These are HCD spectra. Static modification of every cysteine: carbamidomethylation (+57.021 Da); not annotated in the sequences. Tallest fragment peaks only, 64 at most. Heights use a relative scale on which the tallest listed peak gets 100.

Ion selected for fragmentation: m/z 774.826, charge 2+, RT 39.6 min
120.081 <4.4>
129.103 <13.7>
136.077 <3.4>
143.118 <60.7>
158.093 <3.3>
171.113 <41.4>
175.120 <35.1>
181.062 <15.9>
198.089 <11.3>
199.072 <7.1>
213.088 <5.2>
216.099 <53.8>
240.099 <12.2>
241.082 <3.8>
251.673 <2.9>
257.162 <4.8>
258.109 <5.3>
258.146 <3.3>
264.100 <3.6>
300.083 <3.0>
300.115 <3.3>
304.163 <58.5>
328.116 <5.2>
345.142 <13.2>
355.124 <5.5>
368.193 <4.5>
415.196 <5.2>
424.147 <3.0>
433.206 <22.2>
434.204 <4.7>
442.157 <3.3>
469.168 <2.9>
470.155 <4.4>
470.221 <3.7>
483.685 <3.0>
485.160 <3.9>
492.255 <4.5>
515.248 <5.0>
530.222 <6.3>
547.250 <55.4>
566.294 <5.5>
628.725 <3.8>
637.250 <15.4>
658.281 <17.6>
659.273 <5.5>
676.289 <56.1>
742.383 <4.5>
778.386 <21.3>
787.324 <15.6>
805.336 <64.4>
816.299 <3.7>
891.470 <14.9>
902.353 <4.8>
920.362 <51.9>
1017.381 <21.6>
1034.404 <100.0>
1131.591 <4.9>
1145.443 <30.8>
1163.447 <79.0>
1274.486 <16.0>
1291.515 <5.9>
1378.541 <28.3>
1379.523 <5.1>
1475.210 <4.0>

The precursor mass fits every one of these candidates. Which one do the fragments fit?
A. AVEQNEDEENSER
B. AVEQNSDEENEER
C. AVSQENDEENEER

AVSQENDEENEER, choice C. Count of matched b and y ions: 4 for A, 9 for B and 14 for C.

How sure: 0.99
Ion assignments: 143.118 is a2 | 158.093 is y1-NH3 | 171.113 is b2 | 175.120 is y1 | 198.089 is int SQ-H2O | 216.099 is int SQ | 240.099 is int QE-H2O | 258.109 is int QE | 258.146 is b3 | 304.163 is y2 | 345.142 is int SQE | 368.193 is b4-H2O | 415.196 is y3-H2O | 433.206 is y3 | 515.248 is b5 | 530.222 is y4-NH3 | 547.250 is y4 | 637.250 is y10-H2O^2 | 658.281 is y5-H2O | 676.289 is y5 | 787.324 is y6-H2O | 805.336 is y6 | 902.353 is y7-H2O | 920.362 is y7 | 1017.381 is y8-NH3 | 1034.404 is y8 | 1145.443 is y9-H2O | 1163.447 is y9 | 1274.486 is y10-NH3 | 1291.515 is y10 | 1378.541 is y11